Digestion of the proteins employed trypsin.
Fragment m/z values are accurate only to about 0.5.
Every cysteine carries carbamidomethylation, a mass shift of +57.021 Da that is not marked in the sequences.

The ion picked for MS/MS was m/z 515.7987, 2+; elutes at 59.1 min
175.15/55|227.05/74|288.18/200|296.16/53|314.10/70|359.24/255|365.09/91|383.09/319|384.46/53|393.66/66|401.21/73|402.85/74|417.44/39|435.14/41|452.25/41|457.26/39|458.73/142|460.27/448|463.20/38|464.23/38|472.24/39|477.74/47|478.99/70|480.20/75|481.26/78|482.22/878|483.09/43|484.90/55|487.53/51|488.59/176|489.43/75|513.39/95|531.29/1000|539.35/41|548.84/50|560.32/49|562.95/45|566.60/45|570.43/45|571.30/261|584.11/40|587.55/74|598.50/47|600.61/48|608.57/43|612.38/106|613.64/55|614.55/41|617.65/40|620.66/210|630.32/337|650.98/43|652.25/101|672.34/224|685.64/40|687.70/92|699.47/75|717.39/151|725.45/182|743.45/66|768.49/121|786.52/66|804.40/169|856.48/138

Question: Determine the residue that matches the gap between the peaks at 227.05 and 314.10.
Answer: A difference of 87.05 is observed; it matches serine (S), residue mass 87.03.

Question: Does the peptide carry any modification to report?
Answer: Yes, formylation on the N-terminus.

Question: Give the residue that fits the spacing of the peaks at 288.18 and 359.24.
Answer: They sit 71.06 apart, and that matches alanine (A) (residue mass 71.04).

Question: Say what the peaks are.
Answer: y1 at 175.15, y2 at 288.18, y3 at 359.24, y4 at 460.27, y5 at 531.29, y6 at 630.32, y7 at 717.39, y8 at 804.40, y9++ at 452.25, b2 at 227.05, b3 at 314.10, b4 at 401.21, b6 at 571.30, b7 at 672.34, b8 at 743.45, b9 at 856.48, y5-H2O at 513.39, y6-H2O at 612.38, y7-H2O at 699.47, y8-H2O at 786.52, b3-H2O at 296.16, b4-H2O at 383.09, b5-H2O at 482.22, b8-H2O at 725.45, a5 at 472.24, b5-H2O 13C at 483.09

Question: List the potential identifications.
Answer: [Formyl]-VVSSVATALR (good)

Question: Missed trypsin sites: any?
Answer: It has none.

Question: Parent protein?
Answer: Plakophilin-4 (Pkp4, Q68FH0, Mus musculus), residues 887 to 896; number of other genes with the same peptide: 2.

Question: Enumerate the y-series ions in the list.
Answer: y1, y2, y3, y4, y5, y6, y7, y8 and y9.

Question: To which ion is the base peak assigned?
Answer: The peak at m/z 531.29 comes from y5, that is, the last 5 residues (ATALR), charge 1+.